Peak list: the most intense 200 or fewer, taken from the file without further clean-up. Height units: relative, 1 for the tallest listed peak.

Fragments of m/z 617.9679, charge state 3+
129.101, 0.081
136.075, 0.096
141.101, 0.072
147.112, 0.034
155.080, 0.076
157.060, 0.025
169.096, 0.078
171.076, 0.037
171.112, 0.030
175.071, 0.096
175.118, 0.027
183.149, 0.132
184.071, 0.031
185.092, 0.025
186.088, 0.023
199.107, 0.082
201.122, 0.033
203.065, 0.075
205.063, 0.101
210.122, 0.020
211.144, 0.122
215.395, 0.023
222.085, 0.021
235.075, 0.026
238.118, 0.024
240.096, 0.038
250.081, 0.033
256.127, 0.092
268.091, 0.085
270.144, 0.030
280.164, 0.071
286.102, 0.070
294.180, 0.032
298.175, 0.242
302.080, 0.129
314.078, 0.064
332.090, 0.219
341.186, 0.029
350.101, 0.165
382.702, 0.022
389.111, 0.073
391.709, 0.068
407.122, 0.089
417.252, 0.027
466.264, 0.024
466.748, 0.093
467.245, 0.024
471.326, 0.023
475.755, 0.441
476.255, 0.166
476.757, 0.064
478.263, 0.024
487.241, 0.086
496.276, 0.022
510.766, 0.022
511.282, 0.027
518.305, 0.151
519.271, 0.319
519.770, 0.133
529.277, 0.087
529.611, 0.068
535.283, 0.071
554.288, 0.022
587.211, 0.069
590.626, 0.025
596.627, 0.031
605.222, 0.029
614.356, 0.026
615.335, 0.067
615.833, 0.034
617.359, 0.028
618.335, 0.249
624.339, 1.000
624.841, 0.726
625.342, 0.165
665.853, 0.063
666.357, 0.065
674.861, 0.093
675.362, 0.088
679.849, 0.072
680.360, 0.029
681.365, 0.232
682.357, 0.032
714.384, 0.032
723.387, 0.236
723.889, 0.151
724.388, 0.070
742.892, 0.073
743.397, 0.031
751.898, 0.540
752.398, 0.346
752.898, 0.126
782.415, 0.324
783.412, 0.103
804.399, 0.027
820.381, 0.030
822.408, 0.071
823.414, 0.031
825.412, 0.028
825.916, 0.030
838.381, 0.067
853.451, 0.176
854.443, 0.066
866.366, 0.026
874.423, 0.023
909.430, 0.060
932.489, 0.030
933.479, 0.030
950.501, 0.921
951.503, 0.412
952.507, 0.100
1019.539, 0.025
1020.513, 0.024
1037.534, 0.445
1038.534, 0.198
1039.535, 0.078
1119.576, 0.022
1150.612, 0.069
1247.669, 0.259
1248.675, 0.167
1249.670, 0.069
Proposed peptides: {"DSM[Oxidation]GPTPLSPATYTNRK": "99%"}
Modifications: oxidation on M3
Backbone bonds with an ion: 14 of 16
Residues whose order the peaks leave open: D1-S2, N15-R16
Annotation: 129.10 -> y1-18 | 136.08 -> immonium Y | 141.10 -> PA-28 internal | 147.11 -> y1 | 155.08 -> GP internal | 169.10 -> PA internal | 171.11 -> PT-28 internal | 175.07 -> a2 | 183.15 -> PL-28 internal | 185.09 -> SP internal | 199.11 -> PT internal | 201.12 -> LS internal | 203.07 -> b2 | 205.06 -> M[Oxidation]G internal | 211.14 -> PL internal | 235.08 -> SM[Oxidation] internal | 238.12 -> GPT-18 internal | 256.13 -> GPT internal | 270.14 -> PAT internal | 280.16 -> PLS-18 internal | 286.10 -> b3-64 | 298.18 -> PLS internal | 332.09 -> b3-18 | 341.19 -> y5^2+ | 350.10 -> b3 | 382.70 -> y6-18^2+ | 389.11 -> b4-18 | 391.71 -> y6^2+ | 407.12 -> b4 | 417.25 -> y3 | 466.26 -> PLSPA internal | 466.75 -> y8-18^2+ | 475.76 -> y8^2+ | 476.26 -> y8^2+ isotope | 476.76 -> y8^2+ 2nd isotope | 496.28 -> PTPLS internal | 518.31 -> y4 | 519.27 -> y9^2+ | 519.77 -> y9^2+ isotope | 587.21 -> b6-18 | 605.22 -> b6 | 615.34 -> y11-18^2+ | 615.83 -> y11-18^2+ isotope | 624.34 -> y11^2+ | 624.84 -> y11^2+ isotope | 625.34 -> y11^2+ 2nd isotope | 665.85 -> y12-18^2+ | 666.36 -> y12-18^2+ isotope | 674.86 -> y12^2+ | 675.36 -> y12^2+ isotope | 681.37 -> y5 | 714.38 -> y13-18^2+ | 723.39 -> y13^2+ | 723.89 -> y13^2+ isotope | 724.39 -> y13^2+ 2nd isotope | 742.89 -> y14-18^2+ | 743.40 -> y14-18^2+ isotope | 751.90 -> y14^2+ | 752.40 -> y14^2+ isotope | 752.90 -> y14^2+ 2nd isotope | 782.42 -> y6 | 783.41 -> y6 isotope | 825.41 -> y15^2+ | 825.92 -> y15^2+ isotope | 853.45 -> y7 | 932.49 -> y8-18 | 933.48 -> y8-17 | 950.50 -> y8 | 951.50 -> y8 isotope | 952.51 -> y8 2nd isotope | 1020.51 -> y9-17 | 1037.53 -> y9 | 1038.53 -> y9 isotope | 1039.54 -> y9 2nd isotope | 1150.61 -> y10 | 1247.67 -> y11 | 1248.68 -> y11 isotope | 1249.67 -> y11 2nd isotope

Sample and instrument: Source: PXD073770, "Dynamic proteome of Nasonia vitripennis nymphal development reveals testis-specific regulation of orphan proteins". Organism of origin: Nasonia vitripennis. Digest: trypsin. Measurements were performed with Q Exactive HF as the instrument.